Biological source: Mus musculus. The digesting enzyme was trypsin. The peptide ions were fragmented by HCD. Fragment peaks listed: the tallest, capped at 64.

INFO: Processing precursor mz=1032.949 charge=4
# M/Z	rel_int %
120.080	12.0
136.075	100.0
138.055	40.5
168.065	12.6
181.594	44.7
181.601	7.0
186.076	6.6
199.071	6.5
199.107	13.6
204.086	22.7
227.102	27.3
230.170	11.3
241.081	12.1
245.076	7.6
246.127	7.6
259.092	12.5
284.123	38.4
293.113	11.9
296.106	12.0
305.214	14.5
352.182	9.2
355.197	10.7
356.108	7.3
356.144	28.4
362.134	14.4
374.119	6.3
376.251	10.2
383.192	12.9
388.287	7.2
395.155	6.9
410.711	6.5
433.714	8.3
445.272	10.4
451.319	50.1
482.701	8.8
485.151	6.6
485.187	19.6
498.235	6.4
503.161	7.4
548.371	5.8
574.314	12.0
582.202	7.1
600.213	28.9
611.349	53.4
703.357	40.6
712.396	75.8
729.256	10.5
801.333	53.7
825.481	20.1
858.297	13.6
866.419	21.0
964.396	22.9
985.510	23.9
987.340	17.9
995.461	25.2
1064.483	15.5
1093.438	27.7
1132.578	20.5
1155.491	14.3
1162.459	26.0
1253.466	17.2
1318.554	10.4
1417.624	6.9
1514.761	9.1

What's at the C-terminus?
It is lysine (K).

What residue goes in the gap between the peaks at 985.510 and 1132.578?
A gap of 147.068 fits phenylalanine (F), residue mass 147.068.

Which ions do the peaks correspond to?
y1 at 451.319, y2 at 611.349, y3 at 712.396, y4 at 825.481, y5 at 985.510, y6 at 1132.578, y10 at 1514.761, b1 at 376.251, b4 at 801.333, b5 at 964.396, b6 at 1093.438, b7 at 1253.466, y15-H2O++ at 1064.483, b2-H3PO4 at 445.272, b3-H3PO4 at 574.314, b4-H3PO4 at 703.357, b5-H3PO4 at 866.419, b6-H3PO4 at 995.461, b7-H3PO4 at 1155.491, b8-H3PO4 at 1318.554, b9-H3PO4 at 1417.624, PE-CO internal at 199.107, PE internal at 227.102, EE-H2O internal at 241.081, ED internal at 245.076, EE internal at 259.092, PAD internal at 284.123, EY internal at 293.113, EED-H2O internal at 356.108, PEE internal at 356.144, EED internal at 374.119, PADV internal at 383.192, PEEE internal at 485.187, EEED internal at 503.161, PEEED internal at 600.213, PEEEDE internal at 729.256, Imm-F at 120.080, Imm-Y at 136.075, cleaved tag at 305.214

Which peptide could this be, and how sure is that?
1. (+304.21)-AS(+79.97)EEYEC(+57.02)YVIPEEEDEEEPADVFC(+57.02)ITC(+57.02)K(+304.21) | 99%